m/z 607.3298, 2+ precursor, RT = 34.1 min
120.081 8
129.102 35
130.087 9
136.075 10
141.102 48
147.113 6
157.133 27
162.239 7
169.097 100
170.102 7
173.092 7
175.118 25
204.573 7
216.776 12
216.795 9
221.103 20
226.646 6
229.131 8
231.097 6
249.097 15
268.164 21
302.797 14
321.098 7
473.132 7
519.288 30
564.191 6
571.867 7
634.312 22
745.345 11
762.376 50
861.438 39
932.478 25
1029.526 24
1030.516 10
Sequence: AIPAVQDTTAAR (confidence 99%)
Modified residues: none
Molecular formula: C51H88N16O18
Theoretical neutral mass: 1212.6463 Da
Mass error: -1.0 ppm
Share of listed intensity explained: 69%
Source protein: FAD binding domain protein (AFUA_3G02770, Q4WFB6)
Precursor neutral mass: 1212.645 Da
Annotation: 141.102 [internal PA-28] | 157.133 [a2] | 169.097 [internal PA] | 170.102 [internal PA 13C] | 173.092 [internal TA] | 175.118 [y1] | 229.131 [y2-17] | 268.164 [internal PAV] | 519.288 [y5] | 634.312 [y6] | 745.345 [y7-17] | 762.376 [y7] | 861.438 [y8] | 932.478 [y9] | 1029.526 [y10]

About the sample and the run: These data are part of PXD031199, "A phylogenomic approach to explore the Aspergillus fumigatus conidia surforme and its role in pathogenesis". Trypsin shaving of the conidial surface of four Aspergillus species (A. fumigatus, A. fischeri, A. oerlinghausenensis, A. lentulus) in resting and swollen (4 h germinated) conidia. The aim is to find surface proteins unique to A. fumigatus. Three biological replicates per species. The sample: material: conidial surface peptides (trypsin shaving); medium: potato dextrose agar. The digestion used trypsin. The instrument in this experiment was Q Exactive HF.